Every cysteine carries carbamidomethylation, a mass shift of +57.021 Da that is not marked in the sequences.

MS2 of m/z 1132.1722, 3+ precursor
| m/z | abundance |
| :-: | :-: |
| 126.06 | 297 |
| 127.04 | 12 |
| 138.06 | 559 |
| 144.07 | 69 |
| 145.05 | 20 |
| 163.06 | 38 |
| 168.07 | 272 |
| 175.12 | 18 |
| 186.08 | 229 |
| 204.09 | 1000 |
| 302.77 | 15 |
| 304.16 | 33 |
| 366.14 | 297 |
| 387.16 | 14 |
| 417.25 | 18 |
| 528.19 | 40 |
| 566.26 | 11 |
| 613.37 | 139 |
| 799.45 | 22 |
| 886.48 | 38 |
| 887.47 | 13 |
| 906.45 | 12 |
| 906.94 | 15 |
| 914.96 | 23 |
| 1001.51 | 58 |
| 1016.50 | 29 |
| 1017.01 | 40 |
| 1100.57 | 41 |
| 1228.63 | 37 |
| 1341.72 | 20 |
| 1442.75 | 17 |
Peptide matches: {"SGGNATLQVDSWPVIER plus an N-glycan near 1566 Da; its composition is open": "fairly confident, 90%"}
Neutral mass: 3393.495 Da
Peak assignments: 138.06 is HexNAc fragment, 144.07 is HexNAc fragment, 168.07 is HexNAc-2H2O, 175.12 is y1, 186.08 is HexNAc-H2O, 204.09 is HexNAc, 304.16 is y2, 366.14 is HexHexNAc, 387.16 is b5, 417.25 is y3, 528.19 is Hex2HexNAc, 613.37 is y5, 799.45 is y6, 886.48 is y7, 914.96 is Y0 2+, 1001.51 is y8, 1016.50 is Y1 2+, 1017.01 is Y1 2+ isotope, 1100.57 is y9, 1228.63 is y10, 1341.72 is y11, 1442.75 is y12

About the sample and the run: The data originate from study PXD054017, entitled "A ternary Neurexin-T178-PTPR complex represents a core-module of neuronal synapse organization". The study covers Mus musculus and Rattus norvegicus. Digestion enzyme: trypsin. The technique used to fragment the peptides was HCD.